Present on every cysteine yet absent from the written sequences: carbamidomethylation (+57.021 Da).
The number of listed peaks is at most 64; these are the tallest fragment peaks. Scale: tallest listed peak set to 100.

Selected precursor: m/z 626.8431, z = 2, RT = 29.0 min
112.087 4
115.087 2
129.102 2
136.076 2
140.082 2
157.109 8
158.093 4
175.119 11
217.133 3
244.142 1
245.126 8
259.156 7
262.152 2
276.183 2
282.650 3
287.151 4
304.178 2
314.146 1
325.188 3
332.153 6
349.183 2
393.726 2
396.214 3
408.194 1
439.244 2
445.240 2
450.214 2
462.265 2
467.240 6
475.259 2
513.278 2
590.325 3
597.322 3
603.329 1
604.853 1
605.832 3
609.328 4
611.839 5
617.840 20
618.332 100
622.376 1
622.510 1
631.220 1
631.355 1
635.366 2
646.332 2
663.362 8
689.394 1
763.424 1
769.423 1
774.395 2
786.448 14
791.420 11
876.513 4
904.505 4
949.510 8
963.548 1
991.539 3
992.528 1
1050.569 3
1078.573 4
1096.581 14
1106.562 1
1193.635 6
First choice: RFYPVQISSR
Confidence in the match: confident
Chemical formula: C57H89N17O15
Precursor error: -0.6 ppm
Ion assignments: 175.12 (y1), 262.15 (y2), 349.18 (y3), 462.27 (y4), 590.33 (y5), 689.39 (y6), 786.45 (y7), 393.73 (y7 2+), 949.51 (y8), 475.26 (y8 2+), 1096.58 (y9), 304.18 (b2), 467.24 (b3), 663.36 (b5), 791.42 (b6), 396.21 (b6 2+), 904.51 (b7), 991.54 (b8), 1078.57 (b9), 157.11 (y1-H2O), 158.09 (y1-NH3), 244.14 (y2-H2O), 245.13 (y2-NH3), 332.15 (y3-NH3), 445.24 (y4-NH3), 769.42 (y7-NH3), 287.15 (b2-NH3), 450.21 (b3-NH3), 646.33 (b5-NH3), 774.40 (b6-NH3), 276.18 (a2), 439.24 (a3), 635.37 (a5), 763.42 (a6), 876.51 (a7), 963.55 (a8), 1050.57 (a9), 617.84 (parent-H2O 2+), 618.33 (parent-NH3 2+), 325.19 (int(PVQ)), 408.19 (int(FYP)), 112.09 (imm. R-NH3), 136.08 (imm. Y)

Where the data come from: The sample: run type: standard. These are HCD spectra. Origin: chemical peptide synthesis.